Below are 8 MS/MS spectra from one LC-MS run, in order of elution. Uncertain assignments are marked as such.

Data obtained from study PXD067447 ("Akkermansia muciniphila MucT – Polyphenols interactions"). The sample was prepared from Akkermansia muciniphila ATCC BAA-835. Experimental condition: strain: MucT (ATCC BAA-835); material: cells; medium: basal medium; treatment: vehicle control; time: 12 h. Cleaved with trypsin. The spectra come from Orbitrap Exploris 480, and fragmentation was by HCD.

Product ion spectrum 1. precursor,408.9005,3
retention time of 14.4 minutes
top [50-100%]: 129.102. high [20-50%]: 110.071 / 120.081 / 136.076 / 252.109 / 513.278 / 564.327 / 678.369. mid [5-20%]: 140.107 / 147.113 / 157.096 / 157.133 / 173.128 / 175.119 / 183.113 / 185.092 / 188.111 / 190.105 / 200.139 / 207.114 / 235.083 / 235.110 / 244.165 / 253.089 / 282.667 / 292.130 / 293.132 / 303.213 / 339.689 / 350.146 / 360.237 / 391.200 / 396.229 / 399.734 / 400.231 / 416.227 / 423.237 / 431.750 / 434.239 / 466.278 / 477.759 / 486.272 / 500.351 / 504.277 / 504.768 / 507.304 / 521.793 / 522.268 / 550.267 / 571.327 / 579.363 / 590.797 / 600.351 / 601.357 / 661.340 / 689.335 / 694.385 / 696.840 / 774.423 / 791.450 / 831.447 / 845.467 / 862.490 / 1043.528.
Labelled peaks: none
Shortlist: unknown
Precursor neutral mass: 1223.680 Da
Seems to contain ions of: VNHPSLPDHPDHDLYKR/5 at m/z 408.81, with 175.119 (y1); 303.213 (y2); 466.278 (y3); 579.363 (y4); 694.385 (y5); 831.447 (y6); 1043.528 (y8)

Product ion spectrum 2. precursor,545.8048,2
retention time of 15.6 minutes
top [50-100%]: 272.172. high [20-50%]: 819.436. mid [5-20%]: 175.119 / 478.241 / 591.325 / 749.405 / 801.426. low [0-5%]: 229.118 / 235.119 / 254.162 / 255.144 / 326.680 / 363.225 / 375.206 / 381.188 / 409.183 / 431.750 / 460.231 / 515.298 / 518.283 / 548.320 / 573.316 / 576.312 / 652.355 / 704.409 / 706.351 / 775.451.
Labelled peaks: none
Shortlist: unassigned
Precursor neutral mass: 1089.595 Da

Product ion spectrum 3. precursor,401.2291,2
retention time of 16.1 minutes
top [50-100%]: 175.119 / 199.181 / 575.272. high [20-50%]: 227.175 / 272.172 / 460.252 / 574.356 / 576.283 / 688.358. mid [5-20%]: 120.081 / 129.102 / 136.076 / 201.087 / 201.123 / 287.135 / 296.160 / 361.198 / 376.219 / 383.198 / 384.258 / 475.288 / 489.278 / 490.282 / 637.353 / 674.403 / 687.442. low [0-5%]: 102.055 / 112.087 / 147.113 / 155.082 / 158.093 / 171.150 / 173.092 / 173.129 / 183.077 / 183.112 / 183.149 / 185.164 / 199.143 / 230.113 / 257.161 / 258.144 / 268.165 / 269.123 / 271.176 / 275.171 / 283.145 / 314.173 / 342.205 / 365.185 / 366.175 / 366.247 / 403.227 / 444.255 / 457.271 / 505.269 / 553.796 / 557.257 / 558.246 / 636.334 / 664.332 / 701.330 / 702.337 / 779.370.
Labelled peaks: 575.272 (y5); 199.181 (a2); 175.119 (y1); 460.252 (y4); 688.358 (y6); 227.175 (b2); 287.135 (y2-NH3); 158.093 (y1-NH3); 558.246 (y5-NH3); 102.055 (imm. E); 557.257 (y5-H2O); 342.205 (b3); 112.087 (imm. R-NH3); 403.227 (y3)
Shortlist:
1) LLDGVER, 85%
2) something else, 15%
Precursor error: +5.5 ppm
Bonds covered: 5 of 6
Precursor neutral mass: 800.444 Da
Residues whose order the peaks leave open: V5-E6
Probable second peptide in the scan: LLVVTQK/2 at m/z 400.77, with 147.113 (y1); 275.171 (y2); 376.219 (y3); 475.288 (y4); 574.356 (y5); 687.442 (y6)

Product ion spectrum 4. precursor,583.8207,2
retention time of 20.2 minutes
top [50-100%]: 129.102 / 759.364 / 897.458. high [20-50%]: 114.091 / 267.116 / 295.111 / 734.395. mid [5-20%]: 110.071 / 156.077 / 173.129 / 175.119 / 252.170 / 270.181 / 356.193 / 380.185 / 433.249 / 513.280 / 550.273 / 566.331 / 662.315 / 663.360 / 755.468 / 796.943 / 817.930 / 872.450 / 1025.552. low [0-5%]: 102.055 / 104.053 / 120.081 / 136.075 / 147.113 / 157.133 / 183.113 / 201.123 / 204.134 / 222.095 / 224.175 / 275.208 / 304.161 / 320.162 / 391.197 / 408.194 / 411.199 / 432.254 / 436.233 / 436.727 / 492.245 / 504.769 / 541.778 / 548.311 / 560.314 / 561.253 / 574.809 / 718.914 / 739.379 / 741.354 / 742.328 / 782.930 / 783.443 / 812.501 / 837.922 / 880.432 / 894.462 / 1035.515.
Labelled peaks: none
Shortlist: unassigned
Precursor neutral mass: 1165.627 Da

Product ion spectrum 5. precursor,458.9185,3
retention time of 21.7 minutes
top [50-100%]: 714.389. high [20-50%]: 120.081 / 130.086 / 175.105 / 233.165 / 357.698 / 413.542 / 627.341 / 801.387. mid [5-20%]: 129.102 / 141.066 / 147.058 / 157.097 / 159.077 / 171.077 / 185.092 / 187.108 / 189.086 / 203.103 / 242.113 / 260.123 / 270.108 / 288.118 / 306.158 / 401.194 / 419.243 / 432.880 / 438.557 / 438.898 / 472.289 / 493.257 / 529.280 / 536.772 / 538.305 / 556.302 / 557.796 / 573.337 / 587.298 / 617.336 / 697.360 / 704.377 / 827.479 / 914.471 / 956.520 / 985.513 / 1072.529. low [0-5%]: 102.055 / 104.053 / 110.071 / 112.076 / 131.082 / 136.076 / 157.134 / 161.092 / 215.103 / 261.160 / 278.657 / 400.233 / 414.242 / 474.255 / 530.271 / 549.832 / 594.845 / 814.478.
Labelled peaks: none
Shortlist: unknown
Precursor neutral mass: 1373.734 Da

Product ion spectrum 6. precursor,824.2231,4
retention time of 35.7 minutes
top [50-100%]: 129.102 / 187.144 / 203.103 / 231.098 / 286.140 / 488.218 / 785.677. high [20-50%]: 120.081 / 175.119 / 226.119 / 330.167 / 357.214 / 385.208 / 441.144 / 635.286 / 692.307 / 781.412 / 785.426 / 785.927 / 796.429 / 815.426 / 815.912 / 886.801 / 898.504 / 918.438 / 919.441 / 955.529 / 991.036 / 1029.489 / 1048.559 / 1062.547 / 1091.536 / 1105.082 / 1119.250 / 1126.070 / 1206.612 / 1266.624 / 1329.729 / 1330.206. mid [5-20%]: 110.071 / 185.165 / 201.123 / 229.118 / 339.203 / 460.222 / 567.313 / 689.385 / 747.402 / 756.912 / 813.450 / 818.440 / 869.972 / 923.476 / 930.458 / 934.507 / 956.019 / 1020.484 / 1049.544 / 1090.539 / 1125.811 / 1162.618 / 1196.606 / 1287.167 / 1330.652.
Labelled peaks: none
Shortlist: unidentified
Precursor neutral mass: 3292.863 Da

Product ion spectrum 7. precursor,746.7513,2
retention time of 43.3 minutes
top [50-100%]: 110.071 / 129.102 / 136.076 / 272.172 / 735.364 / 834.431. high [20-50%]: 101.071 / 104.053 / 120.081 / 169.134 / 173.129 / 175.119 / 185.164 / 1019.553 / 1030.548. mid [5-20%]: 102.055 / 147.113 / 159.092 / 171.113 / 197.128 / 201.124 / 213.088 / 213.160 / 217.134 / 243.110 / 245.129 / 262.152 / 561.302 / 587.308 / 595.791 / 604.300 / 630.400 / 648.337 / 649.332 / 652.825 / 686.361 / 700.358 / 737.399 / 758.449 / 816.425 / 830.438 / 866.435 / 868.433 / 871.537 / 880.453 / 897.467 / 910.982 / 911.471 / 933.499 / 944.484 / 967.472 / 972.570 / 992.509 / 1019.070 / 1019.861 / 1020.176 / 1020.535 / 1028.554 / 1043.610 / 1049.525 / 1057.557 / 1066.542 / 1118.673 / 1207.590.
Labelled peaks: none
Shortlist: unidentified
Precursor neutral mass: 1491.488 Da
Seems to contain ions of: MPDVVKFFENPVVSSAVESR/3 at m/z 746.38, with 175.119 (y1); 262.152 (y2); 561.302 (y5); 735.364 (y7); 834.431 (y8); 933.499 (y9); 1030.548 (y10); 1207.590 (b10)

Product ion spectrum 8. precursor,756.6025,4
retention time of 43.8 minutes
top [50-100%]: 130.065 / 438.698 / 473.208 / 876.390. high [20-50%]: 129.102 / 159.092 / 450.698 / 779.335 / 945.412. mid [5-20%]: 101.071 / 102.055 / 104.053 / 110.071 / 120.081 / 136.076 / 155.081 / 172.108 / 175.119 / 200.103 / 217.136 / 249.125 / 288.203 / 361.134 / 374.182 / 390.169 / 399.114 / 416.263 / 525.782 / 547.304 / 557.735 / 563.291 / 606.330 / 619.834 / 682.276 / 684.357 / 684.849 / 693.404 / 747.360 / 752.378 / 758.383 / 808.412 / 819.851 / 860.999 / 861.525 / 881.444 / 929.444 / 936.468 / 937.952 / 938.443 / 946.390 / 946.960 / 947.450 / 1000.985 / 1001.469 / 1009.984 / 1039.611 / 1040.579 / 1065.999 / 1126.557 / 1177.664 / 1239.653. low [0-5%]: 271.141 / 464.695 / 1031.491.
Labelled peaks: none
Shortlist: no reliable match
Precursor neutral mass: 3022.381 Da